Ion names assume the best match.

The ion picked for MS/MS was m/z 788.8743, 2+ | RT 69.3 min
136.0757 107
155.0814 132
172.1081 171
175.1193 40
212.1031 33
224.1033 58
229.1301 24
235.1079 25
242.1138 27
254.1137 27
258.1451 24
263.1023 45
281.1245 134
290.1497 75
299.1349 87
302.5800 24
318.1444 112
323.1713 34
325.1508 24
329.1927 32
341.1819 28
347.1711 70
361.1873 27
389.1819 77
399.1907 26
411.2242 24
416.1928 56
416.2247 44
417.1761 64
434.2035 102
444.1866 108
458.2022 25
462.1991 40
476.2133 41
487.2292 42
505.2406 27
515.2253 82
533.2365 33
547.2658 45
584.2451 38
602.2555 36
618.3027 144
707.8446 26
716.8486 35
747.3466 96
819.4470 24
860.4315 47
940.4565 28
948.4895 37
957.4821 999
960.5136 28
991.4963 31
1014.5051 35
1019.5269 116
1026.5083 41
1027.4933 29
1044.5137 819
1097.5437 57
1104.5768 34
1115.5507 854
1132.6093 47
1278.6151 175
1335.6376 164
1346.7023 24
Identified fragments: 175.1193 -> y1, 329.1927 -> y3, 416.2247 -> y4, 547.2658 -> y5, 618.3027 -> y6, 747.3466 -> y7, 860.4315 -> y8, 957.4821 -> y9, 1044.5137 -> y10, 1115.5507 -> y11, 1278.6151 -> y12, 1335.6376 -> y13, 716.8486 -> y14++, 242.1138 -> b3, 299.1349 -> b4, 462.1991 -> b5, 533.2365 -> b6, 940.4565 -> y9-NH3, 1026.5083 -> y10-H2O, 1027.4933 -> y10-NH3, 1097.5437 -> y11-H2O, 707.8446 -> y14-H2O++, 224.1033 -> b3-H2O, 281.1245 -> b4-H2O, 444.1866 -> b5-H2O, 515.2253 -> b6-H2O, 602.2555 -> b7-H2O, 434.2035 -> a5, 505.2406 -> a6, 155.0814 -> int. GP, 212.1031 -> int. GPG, 235.1079 -> int. YA, 318.1444 -> int. PGY, 389.1819 -> int. PGYA, 411.2242 -> int. PLEA, 476.2133 -> int. PGYAS, 136.0757 -> Y immonium
Best match: SGPGYASPLEAMSGPR
Estimated confidence: almost certain
Lower-ranked matches: none in contention
PTMs: none; Calculated mass: 1575.7351 Da; Precursor error: -0.7 ppm; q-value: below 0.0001; Order not fixed by the main ion series: S1-G2, G14-P15

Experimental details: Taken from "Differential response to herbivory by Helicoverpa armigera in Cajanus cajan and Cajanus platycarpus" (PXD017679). In terms of species, the sample is from Cajanus cajan. Sample conditions: material: leaf. The digestion used trypsin. Instrument = Q Exactive HF.